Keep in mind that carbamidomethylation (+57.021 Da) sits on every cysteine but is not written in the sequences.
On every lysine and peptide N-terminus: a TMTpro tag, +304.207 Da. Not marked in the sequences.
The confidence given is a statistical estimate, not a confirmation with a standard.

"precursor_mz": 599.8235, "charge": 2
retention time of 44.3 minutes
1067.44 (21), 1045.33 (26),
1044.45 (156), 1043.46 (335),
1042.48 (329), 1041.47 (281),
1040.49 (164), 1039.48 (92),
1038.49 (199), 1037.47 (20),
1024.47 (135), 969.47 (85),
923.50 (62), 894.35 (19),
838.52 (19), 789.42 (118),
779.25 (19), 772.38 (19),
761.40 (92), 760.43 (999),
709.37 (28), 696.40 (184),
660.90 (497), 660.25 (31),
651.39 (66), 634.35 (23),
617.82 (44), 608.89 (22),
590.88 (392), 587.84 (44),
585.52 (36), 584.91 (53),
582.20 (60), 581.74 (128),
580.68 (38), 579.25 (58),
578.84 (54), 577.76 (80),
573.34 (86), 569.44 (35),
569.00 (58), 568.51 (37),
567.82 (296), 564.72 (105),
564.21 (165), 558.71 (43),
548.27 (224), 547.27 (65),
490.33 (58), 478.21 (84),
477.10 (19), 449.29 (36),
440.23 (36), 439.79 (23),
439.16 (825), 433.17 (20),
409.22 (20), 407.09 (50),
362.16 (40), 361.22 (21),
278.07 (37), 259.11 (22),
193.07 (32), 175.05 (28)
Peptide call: GSVPDYTR - near certain
Molecular formula: C46[13C]7H84N12[15N]2O17
Calculated monoisotopic mass: 1197.6314 Da
Precursor mass error: +0.8 ppm
Share of listed intensity explained: 39%
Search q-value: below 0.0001
Observed mass: 1197.632 Da
Order taken from the database: P4-D5
Peak assignments: {"175.05": "y1", "439.16": "y3", "651.39": "y5", "362.16": "b1", "449.29": "b2", "548.27": "b3", "760.43": "b5", "923.50": "b6", "1024.47": "b7", "259.11": "y2-NH3", "590.88": "p-H2O++", "761.40": "b5 isotope"}

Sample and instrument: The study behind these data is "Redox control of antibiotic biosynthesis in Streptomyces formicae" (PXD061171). The sample was sourced from Streptomyces formicae. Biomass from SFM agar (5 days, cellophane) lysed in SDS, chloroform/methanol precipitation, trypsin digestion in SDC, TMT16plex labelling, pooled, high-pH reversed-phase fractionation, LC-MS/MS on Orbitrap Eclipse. Sample details: material: whole-cell biomass; medium: SFM agar; time: 5 days growth. Protease: trypsin. Instrument: Orbitrap Eclipse, CID. Low-resolution MS/MS; allow 0.5 m/z on fragment masses.